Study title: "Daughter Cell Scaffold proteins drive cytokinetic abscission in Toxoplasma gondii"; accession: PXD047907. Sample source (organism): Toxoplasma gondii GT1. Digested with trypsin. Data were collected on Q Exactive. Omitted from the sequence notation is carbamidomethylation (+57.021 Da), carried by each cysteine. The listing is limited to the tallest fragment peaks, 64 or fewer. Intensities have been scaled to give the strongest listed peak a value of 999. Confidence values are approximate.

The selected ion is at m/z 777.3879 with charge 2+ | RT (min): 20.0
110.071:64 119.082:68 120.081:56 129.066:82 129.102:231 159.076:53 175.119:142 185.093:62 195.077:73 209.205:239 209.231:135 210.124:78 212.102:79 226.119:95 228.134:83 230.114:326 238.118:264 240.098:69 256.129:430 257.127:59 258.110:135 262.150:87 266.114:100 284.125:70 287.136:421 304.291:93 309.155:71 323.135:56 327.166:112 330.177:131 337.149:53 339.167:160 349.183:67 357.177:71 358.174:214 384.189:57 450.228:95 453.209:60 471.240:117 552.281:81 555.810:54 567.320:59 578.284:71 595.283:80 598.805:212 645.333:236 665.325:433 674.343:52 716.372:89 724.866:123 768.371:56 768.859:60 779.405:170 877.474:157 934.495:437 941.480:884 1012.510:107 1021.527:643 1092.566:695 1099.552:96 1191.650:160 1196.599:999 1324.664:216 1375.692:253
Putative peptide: TQGAPSAPQAPQSASR [firm, 99%]
Formula: C63H104N22O24 | Monoisotopic mass: 1552.7594 Da | Explained intensity: 49% | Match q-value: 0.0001 | Species: Toxoplasma gondii | Precursor neutral mass: 1552.761 Da | Order taken from the database: T1-Q2, P8-Q9, P11-A14
Assigned peaks: 175.119 [y1], 262.150 [y2], 645.333 [y6], 716.372 [y7], 941.480 [y9], 471.240 [y9^2], 1012.510 [y10], 1099.552 [y11], 1196.599 [y12], 598.805 [y12^2], 1324.664 [y14], 230.114 [b2], 287.136 [b3], 358.174 [b4], 212.102 [b2-H2O], 595.283 [b7-H2O], 330.177 [a4], 226.119 [GAP internal], 238.118 [APS-H2O internal], 256.129 [APS internal], 257.127 [QGA internal], 327.166 [APSA internal], 384.189 [SAPQ internal], 552.281 [PSAPQA internal]